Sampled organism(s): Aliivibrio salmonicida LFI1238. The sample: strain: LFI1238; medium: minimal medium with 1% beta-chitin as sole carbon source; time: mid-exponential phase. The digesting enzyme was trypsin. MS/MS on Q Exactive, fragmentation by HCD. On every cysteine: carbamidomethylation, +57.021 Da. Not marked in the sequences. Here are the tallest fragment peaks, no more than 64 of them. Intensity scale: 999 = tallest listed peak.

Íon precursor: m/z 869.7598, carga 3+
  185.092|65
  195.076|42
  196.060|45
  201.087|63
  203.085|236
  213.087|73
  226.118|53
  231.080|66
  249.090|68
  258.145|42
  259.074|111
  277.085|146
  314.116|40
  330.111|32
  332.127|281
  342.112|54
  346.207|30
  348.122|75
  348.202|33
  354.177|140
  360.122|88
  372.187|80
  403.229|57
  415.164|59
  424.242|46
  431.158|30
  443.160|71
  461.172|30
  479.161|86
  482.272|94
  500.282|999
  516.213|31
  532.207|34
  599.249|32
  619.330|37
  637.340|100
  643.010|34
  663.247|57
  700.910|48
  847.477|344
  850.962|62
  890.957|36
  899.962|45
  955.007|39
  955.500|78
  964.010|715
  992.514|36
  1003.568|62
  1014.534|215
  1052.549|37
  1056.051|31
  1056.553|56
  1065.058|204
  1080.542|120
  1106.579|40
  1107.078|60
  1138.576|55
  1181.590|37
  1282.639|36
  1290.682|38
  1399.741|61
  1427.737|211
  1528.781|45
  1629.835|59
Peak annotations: y3 +AQK 346.207, y4 +G 403.229, y5 +P 500.282, y6 +H 637.340, y8 +PL 847.477, y8²⁺ 424.242, y10 +GV 1003.568, y13²⁺ +RLQ 700.910, y16²⁺ +NAD 850.962, y18²⁺ +PE 964.010, y19²⁺ +T 1014.534, y20²⁺ +T 1065.058, y21²⁺ +M(ox) 1138.576, b2 +MA 203.085, b3 +E 332.127, b4 +M(ox) 479.161, y2-NH3 258.145, y18-H2O²⁺ 955.007, y18-NH3²⁺ 955.500, y20-H2O²⁺ 1056.051, y20-NH3²⁺ 1056.553, y21-CH4SO²⁺ 1106.579, b3-H2O 314.116, b4-CH4SO 415.164, b5-CH4SO 516.213, b6-H2O 663.247, internal AE 201.087, internal PGA 226.118, internal M(ox)T-H2O 231.080, internal M(ox)T 249.090, internal EM(ox)-H2O 259.074, internal EM(ox) 277.085, internal AEM(ox)-H2O 330.111, internal AEM(ox) 348.122, internal PLH 348.202, internal PGAQ 354.177, y21-CH4SO²⁺ isotope 1107.078
Candidate sequences: {"MAEM(ox)TTPENADRLQGVPLHPGAQK": "very high, 99%"}
PTMs: oxidation on M4 | Molecular formula: C109H179N33O37S2 | Precursor mass error: -0.2 ppm | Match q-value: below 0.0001 | Protein's organism: Aliivibrio salmonicida | Order not shown by the fragments: M1-A2, P7-E8, N9-D11, R12-Q14, G15-V16, P17-L18, A22-K24